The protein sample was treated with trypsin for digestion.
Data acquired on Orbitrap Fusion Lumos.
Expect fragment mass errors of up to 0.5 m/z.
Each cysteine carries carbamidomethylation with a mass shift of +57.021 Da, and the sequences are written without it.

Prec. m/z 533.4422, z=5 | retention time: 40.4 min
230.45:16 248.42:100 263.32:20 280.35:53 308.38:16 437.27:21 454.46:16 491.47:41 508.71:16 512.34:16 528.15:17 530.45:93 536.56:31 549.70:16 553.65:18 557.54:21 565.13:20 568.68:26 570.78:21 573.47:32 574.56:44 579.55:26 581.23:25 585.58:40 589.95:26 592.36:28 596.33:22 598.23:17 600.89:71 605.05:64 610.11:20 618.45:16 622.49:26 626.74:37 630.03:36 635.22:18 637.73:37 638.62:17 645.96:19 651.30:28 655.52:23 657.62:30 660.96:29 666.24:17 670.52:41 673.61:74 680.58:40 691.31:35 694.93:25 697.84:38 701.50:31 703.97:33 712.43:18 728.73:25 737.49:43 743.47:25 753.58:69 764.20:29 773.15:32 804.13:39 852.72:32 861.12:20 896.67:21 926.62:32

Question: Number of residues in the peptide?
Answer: 22 residues.

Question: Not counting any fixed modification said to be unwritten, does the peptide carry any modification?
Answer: Modifications to report: none.

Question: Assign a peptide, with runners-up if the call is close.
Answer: CFEKFCANTCAECRKPIGADTK
Conf.: confident, 99%
Runners-up: n/a

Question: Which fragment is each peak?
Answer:
y2 248.42
y5 491.47
y7 701.50
y12(2+) 673.61
y13(2+) 753.58
y14(2+) 804.13
y14(3+) 536.56
y15(2+) 861.12
y15(3+) 574.56
y16(2+) 896.67
y19(3+) 743.47
b2 308.38
b3 437.27
b5 712.43
a2 280.35

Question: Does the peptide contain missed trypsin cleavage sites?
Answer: Missed sites: 2, after K4 and R14.